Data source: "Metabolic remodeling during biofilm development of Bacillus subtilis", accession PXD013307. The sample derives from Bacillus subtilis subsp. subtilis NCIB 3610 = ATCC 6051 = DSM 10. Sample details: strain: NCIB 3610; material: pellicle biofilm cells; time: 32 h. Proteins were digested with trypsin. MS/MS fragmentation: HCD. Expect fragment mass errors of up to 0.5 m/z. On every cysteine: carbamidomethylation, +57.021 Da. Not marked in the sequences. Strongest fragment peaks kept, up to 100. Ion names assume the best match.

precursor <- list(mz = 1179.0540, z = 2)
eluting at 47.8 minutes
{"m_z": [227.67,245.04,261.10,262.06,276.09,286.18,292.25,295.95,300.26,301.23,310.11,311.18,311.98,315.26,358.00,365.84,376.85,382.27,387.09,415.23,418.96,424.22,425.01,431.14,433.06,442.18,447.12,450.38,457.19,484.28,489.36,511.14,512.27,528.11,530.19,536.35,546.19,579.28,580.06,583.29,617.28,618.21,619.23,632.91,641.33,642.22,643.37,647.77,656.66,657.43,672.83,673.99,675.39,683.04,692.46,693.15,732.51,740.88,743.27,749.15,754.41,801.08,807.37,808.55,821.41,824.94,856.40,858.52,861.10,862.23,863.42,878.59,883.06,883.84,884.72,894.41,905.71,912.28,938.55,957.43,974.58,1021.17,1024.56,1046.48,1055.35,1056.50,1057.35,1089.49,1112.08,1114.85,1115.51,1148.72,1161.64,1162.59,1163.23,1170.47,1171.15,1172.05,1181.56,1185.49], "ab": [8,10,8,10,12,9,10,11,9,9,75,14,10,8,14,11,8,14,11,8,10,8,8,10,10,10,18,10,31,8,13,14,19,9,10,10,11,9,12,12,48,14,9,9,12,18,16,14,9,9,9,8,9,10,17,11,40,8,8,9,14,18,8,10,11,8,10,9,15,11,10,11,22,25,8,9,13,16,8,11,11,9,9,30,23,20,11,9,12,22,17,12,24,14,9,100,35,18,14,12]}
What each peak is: {"b2": 286.18, "y2": 310.11, "b3-NH3": 382.27, "y3": 457.19, "a4": 484.28, "b4": 512.27, "y4": 617.28, "y4 isotope": 618.21, "b5": 641.33, "y5": 732.51, "b6": 754.41, "y6": 861.10, "y7": 974.58, "b9": 1055.35, "p-H2O++": 1170.47}
Putative peptide: ERLIELEGDEQALEDCFYK [99%]
Modifications: only the fixed ones | Calculated monoisotopic mass: 2356.0893 Da | Error: +1.8 ppm | Share of listed intensity explained: 30% | Backbone bonds with an ion: 11 of 18 | Protein match: Phosphoglucomutase (pgcA, P18159)